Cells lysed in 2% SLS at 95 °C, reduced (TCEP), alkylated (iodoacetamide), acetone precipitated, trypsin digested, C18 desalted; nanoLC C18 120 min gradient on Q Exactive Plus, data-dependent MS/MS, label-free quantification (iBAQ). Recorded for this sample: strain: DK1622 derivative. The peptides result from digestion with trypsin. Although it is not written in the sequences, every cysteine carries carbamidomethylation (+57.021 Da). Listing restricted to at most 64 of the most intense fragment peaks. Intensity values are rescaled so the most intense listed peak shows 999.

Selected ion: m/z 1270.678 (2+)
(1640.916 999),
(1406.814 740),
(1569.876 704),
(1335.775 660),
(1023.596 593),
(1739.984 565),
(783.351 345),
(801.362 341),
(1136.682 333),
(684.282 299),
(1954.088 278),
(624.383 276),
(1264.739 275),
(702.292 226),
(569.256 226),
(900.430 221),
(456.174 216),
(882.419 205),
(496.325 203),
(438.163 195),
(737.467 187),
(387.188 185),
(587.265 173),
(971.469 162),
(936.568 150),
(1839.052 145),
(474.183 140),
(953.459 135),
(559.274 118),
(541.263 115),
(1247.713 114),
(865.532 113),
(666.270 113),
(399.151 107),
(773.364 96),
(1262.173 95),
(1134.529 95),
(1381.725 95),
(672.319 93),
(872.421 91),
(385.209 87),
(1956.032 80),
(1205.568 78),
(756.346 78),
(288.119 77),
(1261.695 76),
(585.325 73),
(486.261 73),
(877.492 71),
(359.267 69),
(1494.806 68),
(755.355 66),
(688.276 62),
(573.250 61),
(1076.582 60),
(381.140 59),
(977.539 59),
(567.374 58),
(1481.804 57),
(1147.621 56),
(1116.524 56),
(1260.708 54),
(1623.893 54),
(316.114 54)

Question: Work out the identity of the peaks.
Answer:
288.119,a3
316.114,b3
359.267,y3
385.209,internal GIDV
387.188,internal TGID
399.151,b4-H2O
456.174,b5-H2O
474.183,b5
496.325,y4
559.274,a6
569.256,b6-H2O
587.265,b6
624.383,y6
684.282,b7-H2O
702.292,b7
737.467,y7
773.364,a8
783.351,b8-H2O
801.362,b8
865.532,y8
882.419,b9-H2O
900.430,b9
936.568,y9
953.459,b10-H2O
971.469,b10
977.539,y19^2
1023.596,y10
1116.524,b11-H2O
1134.529,b11
1136.682,y11
1205.568,b12
1247.713,y12-NH3
1264.739,y12
1335.775,y13
1406.814,y14
1569.876,y15
1623.893,y16-NH3
1640.916,y16
1739.984,y17
1839.052,y18
1954.088,y19

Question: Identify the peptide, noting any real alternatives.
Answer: EGETGIDVVAYAAQISAQLGAHVIK [0.99]

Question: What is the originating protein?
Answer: fructose-bisphosphate aldolase (MXAN_3743, Q1D5Z8), residues 198 to 222.